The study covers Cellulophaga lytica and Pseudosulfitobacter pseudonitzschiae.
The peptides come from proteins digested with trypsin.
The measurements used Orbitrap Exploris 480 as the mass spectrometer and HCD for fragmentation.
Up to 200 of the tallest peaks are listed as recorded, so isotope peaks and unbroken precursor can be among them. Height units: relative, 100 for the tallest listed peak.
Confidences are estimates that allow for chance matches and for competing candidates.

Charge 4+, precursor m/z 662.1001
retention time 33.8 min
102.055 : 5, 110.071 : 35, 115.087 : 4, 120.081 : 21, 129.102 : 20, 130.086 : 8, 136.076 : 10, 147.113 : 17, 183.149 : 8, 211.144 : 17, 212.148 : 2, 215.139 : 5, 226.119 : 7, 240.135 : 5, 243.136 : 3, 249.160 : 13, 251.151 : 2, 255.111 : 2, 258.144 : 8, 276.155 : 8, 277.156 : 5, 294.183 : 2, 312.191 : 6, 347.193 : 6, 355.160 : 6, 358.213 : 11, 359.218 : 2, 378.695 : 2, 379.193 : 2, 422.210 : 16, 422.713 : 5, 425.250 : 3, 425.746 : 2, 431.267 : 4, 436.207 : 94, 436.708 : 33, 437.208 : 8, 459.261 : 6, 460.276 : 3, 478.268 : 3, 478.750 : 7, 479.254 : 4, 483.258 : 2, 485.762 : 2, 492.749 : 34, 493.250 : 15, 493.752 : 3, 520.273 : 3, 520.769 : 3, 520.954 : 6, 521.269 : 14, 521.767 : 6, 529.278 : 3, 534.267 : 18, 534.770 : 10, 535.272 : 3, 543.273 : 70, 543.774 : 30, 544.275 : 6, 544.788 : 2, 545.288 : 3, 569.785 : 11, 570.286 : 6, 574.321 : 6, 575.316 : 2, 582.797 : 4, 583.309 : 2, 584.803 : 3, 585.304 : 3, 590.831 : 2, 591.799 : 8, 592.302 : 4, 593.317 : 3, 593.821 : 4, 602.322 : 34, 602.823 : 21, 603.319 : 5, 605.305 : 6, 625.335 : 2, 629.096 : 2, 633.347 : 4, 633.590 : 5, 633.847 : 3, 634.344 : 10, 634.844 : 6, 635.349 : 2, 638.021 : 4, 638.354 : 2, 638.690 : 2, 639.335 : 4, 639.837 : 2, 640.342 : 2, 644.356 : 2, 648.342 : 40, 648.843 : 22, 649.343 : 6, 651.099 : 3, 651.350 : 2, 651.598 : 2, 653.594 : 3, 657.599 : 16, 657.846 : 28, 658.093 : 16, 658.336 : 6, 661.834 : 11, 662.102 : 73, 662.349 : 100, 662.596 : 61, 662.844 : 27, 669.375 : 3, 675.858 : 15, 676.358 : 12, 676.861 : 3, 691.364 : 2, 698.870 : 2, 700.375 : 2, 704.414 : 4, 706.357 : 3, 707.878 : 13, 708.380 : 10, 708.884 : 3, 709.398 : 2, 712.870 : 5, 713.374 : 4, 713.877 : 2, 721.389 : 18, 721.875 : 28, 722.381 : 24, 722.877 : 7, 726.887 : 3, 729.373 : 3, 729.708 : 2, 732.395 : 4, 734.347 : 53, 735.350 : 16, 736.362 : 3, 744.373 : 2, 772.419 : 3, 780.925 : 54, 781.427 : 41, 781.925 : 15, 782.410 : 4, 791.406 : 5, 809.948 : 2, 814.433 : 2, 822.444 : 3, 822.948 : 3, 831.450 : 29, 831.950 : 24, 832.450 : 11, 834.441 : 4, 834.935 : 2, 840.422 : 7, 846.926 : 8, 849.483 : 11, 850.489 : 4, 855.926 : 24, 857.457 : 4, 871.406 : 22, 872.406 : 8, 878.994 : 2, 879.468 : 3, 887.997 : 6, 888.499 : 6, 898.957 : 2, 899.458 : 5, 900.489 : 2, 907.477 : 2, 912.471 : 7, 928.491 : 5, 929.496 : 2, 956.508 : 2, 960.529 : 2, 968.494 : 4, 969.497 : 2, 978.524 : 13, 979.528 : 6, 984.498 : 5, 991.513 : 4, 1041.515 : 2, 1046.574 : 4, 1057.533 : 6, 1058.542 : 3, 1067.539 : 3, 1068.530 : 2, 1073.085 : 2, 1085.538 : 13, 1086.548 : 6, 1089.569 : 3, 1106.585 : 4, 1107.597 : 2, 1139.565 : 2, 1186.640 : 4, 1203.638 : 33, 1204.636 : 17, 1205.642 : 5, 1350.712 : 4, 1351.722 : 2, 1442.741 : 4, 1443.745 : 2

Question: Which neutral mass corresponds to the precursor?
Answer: In daltons, 2644.371, from (m/z − 1.00728) × 4.

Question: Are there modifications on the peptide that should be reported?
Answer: Negative.

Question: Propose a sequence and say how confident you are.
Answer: DRVSFEHLTPLFPQEKFNLAEK
Est. probability: 99%
Next best: none

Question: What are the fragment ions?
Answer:
102.055,imm E
110.071,imm H
120.081,imm F
129.102,y1-H2O
130.086,y1-NH3
147.113,y1
183.149,int. PL-CO
211.144,int. PL
212.148,int. PL isotope
215.139,int. LT
226.119,int. PQ
251.151,int. HL
255.111,b2-NH3
258.144,y2-H2O
276.155,y2
294.183,int. LTP-H2O
312.191,int. LTP
347.193,y3
355.160,int. PQE
358.213,int. PLF
359.218,int. PLF isotope
425.250,y7++
436.207,b7++
436.708,b7++ isotope
437.208,b7++ 2nd isotope
459.261,int. TPLF
460.276,y4
483.258,int. PQEK
492.749,b8++
493.250,b8++ isotope
493.752,b8++ 2nd isotope
520.954,y13+++
534.267,b9-H2O++
534.770,b9-H2O++ isotope
535.272,b9-H2O++ 2nd isotope
543.273,b9++
543.774,b9++ isotope
544.275,b9++ 2nd isotope
544.788,y9-H2O++
545.288,y9-NH3++
574.321,y5
582.797,b10-H2O++
591.799,b10++
592.302,b10++ isotope
593.317,y10-H2O++
593.821,y10-H2O++ isotope
602.322,y10++
602.823,y10++ isotope
603.319,y10++ 2nd isotope
605.305,b5
633.347,y21++++
638.021,y16+++
638.354,y16+++ isotope
638.690,y16+++ 2nd isotope
639.335,b11-H2O++
639.837,b11-H2O++ isotope
640.342,b11-H2O++ 2nd isotope
648.342,b11++
648.843,b11++ isotope
649.343,b11++ 2nd isotope
657.599,parent-H2O++++
657.846,parent-NH3++++
658.093,parent-NH3++++ isotope
662.102,parent++++
662.349,parent++++ isotope
662.596,parent++++ 2nd isotope
662.844,parent++++ 3rd isotope
675.858,y11++
676.358,y11++ isotope
676.861,y11++ 2nd isotope
691.364,b17+++
706.357,a6
712.870,b12-H2O++
713.374,b12-H2O++ isotope
713.877,b12-H2O++ 2nd isotope
721.389,y6
721.875,b12++
722.381,b12++ isotope
722.877,b12++ 2nd isotope
729.373,b18+++
729.708,b18+++ isotope
732.395,y12++
734.347,b6
735.350,b6 isotope
744.373,int. PQEKFN
772.419,y13-NH3++
780.925,y13++
781.427,y13++ isotope
781.925,y13++ 2nd isotope
822.444,y14-H2O++
822.948,y14-H2O++ isotope
831.450,y14++
831.950,y14++ isotope
832.450,y14++ 2nd isotope
849.483,y7
850.489,y7 isotope
871.406,b7
872.406,b7 isotope
878.994,y15-H2O++
887.997,y15++
888.499,y15++ isotope
898.957,b15++
978.524,y8
979.528,y8 isotope
984.498,b8
1085.538,b9
1086.548,b9 isotope
1106.585,y9
1107.597,y9 isotope
1203.638,y10
1204.636,y10 isotope
1205.642,y10 2nd isotope
1350.712,y11
1351.722,y11 isotope
1442.741,b12
1443.745,b12 isotope